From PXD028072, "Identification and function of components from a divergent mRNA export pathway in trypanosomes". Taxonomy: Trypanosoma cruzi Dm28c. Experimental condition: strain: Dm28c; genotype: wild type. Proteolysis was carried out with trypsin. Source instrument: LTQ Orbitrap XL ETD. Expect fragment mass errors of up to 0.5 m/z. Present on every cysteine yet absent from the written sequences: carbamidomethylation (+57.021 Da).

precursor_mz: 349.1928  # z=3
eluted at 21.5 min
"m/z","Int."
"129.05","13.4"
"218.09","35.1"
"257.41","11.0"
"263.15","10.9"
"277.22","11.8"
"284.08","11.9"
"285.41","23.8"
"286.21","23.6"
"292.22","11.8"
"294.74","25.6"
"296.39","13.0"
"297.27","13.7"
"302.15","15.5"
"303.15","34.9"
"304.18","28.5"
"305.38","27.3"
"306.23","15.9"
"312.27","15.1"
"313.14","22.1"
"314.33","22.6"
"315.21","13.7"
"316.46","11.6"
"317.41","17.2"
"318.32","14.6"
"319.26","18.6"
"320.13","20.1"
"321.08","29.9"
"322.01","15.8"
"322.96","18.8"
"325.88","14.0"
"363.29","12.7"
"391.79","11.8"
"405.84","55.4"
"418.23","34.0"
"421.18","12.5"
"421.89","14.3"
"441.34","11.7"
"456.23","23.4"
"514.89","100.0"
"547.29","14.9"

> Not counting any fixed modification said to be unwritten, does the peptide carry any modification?
None.

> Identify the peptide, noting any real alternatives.
QRLTEAEAK (0.90)

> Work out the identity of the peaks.
y2 218.09
b7-H2O^2+ 405.84
y4 418.23
y5 547.29

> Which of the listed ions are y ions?
y2, y4 and y5.

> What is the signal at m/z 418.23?
The annotation at m/z 418.23 is y4, which stands for the last 4 residues (AEAK), charge 1+.

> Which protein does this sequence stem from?
Flagellar attachment zone protein 1 conserved domain-containing protein (TCDM_05004, V5AZQ0), residues 997 to 1005.

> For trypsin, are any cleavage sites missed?
It contains 1, located after R2.